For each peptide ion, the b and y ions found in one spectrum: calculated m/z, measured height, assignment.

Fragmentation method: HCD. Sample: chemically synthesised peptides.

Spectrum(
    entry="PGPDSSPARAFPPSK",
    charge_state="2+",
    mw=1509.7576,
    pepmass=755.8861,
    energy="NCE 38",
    peak_mz=[147.113, 155.081, 234.145, 331.198, 367.161, 428.250, 542.265, 590.791, 678.849, 970.547, 1057.579, 1083.522, 1144.611],
    relInt=[48, 31, 7, 28, 22, 100, 21, 8, 11, 36, 23, 31, 26],
    ion=["y1+", "b2+", "y2+", "y3+", "b4+", "y4+", "b11++", "b12++", "y13++", "y9+", "y10+", "b11+", "y11+"]
)

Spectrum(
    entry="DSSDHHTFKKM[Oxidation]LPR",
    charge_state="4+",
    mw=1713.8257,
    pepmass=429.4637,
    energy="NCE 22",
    peak_mz=[175.119, 203.066, 272.172, 330.697, 340.125, 391.890, 395.188, 405.125, 437.577, 468.278, 475.919, 504.930, 518.802, 533.940, 587.332],
    relInt=[1, 12, 2, 2, 3, 4, 1, 1, 20, 2, 10, 100, 6, 28, 3],
    ion=["y1+", "b2+", "y2+", "y5++", "b6++", "y9+++", "b10+++", "b4+", "y10+++", "y7++", "y11+++", "y12+++", "y8++", "y13+++", "y9++"]
)

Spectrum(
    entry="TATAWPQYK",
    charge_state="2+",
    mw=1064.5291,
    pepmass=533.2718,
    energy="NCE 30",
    peak_mz=[147.113, 173.092, 274.140, 310.176, 345.177, 361.187, 396.706, 438.235, 447.229, 482.748, 531.256, 535.287, 721.367, 792.404, 893.452, 964.489],
    relInt=[10, 70, 15, 11, 7, 12, 1, 18, 6, 1, 4, 100, 43, 24, 45, 2],
    ion=["y1+", "b2+", "b3+", "y2+", "b4+", "y5++", "y6++", "y3+", "y7++", "y8++", "b5+", "y4+", "y5+", "y6+", "y7+", "y8+"]
)

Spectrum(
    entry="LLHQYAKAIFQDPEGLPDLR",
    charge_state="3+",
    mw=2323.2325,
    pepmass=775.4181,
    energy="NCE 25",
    peak_mz=[175.119, 288.203, 364.234, 448.745, 463.266, 492.293, 500.283, 506.259, 570.288, 593.343, 613.367, 643.822, 655.356, 657.372, 670.388, 700.364, 714.885, 799.431, 799.930, 827.933, 835.449, 854.488, 896.484, 912.986, 916.981, 925.525, 961.512, 981.010, 1011.511, 1019.026, 1038.609, 1049.539, 1139.569, 1185.678, 1286.638, 1313.736, 1428.763],
    relInt=[4, 47, 25, 37, 5, 9, 29, 3, 4, 12, 4, 8, 7, 19, 16, 93, 100, 5, 5, 7, 9, 4, 94, 14, 16, 5, 3, 21, 28, 19, 14, 11, 10, 10, 7, 3, 16],
    ion=["y1+", "y2+", "b3+", "y8++", "b8++", "b4+", "y4+", "y9++", "y10++", "b10++", "y5+", "y11++", "b5+", "b11++", "y6+", "y12++", "b12++", "y7+", "y14++", "b14++", "y15++", "b7+", "y8+", "b16++", "y16++", "b8+", "b17++", "y17++", "y9+", "b18++", "b9+", "y18++", "y10+", "b10+", "y11+", "b11+", "b12+"]
)

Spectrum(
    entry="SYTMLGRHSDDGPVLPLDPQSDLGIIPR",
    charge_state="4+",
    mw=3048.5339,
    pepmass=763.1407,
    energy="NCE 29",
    peak_mz=[175.119, 251.103, 272.172, 334.726, 352.150, 385.256, 483.191, 498.340, 548.311, 555.361, 574.761, 596.275, 605.825, 632.275, 660.786, 668.445, 684.667, 709.312, 710.893, 756.364, 758.846, 783.472, 809.397, 815.388, 863.914, 870.504, 920.457, 946.456, 977.970, 998.563, 1026.496, 1090.526, 1095.616, 1148.515, 1191.555, 1210.643, 1263.542, 1276.608, 1320.564, 1323.727, 1516.685, 1629.769],
    relInt=[4, 2, 29, 1, 3, 22, 1, 11, 83, 60, 1, 1, 5, 5, 16, 20, 1, 12, 6, 2, 82, 16, 2, 100, 4, 40, 10, 2, 61, 8, 2, 2, 19, 1, 4, 4, 4, 3, 2, 1, 3, 4],
    ion=["y1+", "b2+", "y2+", "y6++", "b3+", "y3+", "b4+", "y4+", "y10++", "y5+", "b10++", "b5+", "y11++", "b11++", "b12++", "y6+", "b19+++", "b13++", "y13++", "b21+++", "b14++", "y7+", "b7+", "b15++", "b16++", "y8+", "b17++", "b8+", "b18++", "y9+", "b19++", "b20++", "y10+", "b10+", "b22++", "y11+", "b11+", "b24++", "b12+", "y12+", "b14+", "b15+"]
)

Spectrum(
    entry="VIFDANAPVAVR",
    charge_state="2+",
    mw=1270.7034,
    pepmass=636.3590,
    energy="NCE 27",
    peak_mz=[175.119, 213.160, 274.187, 345.224, 360.228, 399.235, 444.293, 475.255, 530.283, 541.346, 546.292, 586.825, 612.383, 660.335, 726.426, 731.372, 797.463, 828.425, 912.490, 927.493, 998.531, 1059.558, 1172.642],
    relInt=[8, 59, 4, 6, 5, 5, 2, 6, 15, 73, 4, 3, 31, 3, 46, 8, 35, 8, 51, 1, 1, 100, 2],
    ion=["y1+", "b2+", "y2+", "y3+", "b3+", "y8++", "y4+", "b4+", "y10++", "y5+", "b5+", "y11++", "y6+", "b6+", "y7+", "b7+", "y8+", "b8+", "y9+", "b9+", "b10+", "y10+", "y11+"]
)

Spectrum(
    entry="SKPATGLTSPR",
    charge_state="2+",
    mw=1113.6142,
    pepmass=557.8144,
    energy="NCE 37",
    peak_mz=[175.119, 216.134, 272.172, 287.171, 313.187, 359.204, 366.206, 422.232, 450.251, 460.251, 514.298, 573.336, 630.357, 731.405, 802.442, 899.495],
    relInt=[5, 14, 4, 1, 1, 5, 1, 1, 17, 15, 2, 6, 24, 49, 30, 100],
    ion=["y1+", "b2+", "y2+", "y5++", "b3+", "y3+", "y7++", "b9++", "y9++", "y4+", "y10++", "y5+", "y6+", "y7+", "y8+", "y9+"]
)

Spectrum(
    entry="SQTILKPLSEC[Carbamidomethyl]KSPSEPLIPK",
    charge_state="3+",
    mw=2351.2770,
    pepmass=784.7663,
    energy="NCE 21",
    peak_mz=[147.113, 216.098, 235.670, 244.166, 317.146, 357.250, 430.230, 440.761, 484.277, 543.314, 548.324, 567.386, 628.339, 629.329, 671.409, 693.376, 696.429, 736.377, 736.893, 785.419, 828.935, 841.445, 880.514, 893.456, 905.493, 962.035, 967.546, 998.525, 1018.577, 1055.067, 1069.100, 1095.641, 1097.620, 1257.651, 1385.746],
    relInt=[1, 1, 1, 4, 1, 1, 1, 1, 1, 1, 1, 1, 1, 1, 1, 2, 1, 1, 2, 100, 1, 1, 1, 1, 1, 1, 1, 1, 1, 2, 1, 1, 1, 1, 1],
    ion=["y1+", "b2+", "y4++", "y2+", "b3+", "y3+", "b4+", "y8++", "y9++", "b5+", "y10++", "y5+", "y11++", "b11++", "b6+", "b12++", "y6+", "y13++", "b13++", "b14++", "b15++", "y15++", "y8+", "b16++", "y16++", "y17++", "y9+", "b18++", "y18++", "b19++", "y19++", "y10+", "b10+", "b11+", "b12+"]
)

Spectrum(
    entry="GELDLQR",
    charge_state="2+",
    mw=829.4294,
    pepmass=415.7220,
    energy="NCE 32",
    peak_mz=[175.119, 187.071, 300.155, 303.178, 416.262, 531.289, 644.373],
    relInt=[60, 48, 11, 16, 90, 84, 100],
    ion=["y1+", "b2+", "b3+", "y2+", "y3+", "y4+", "y5+"]
)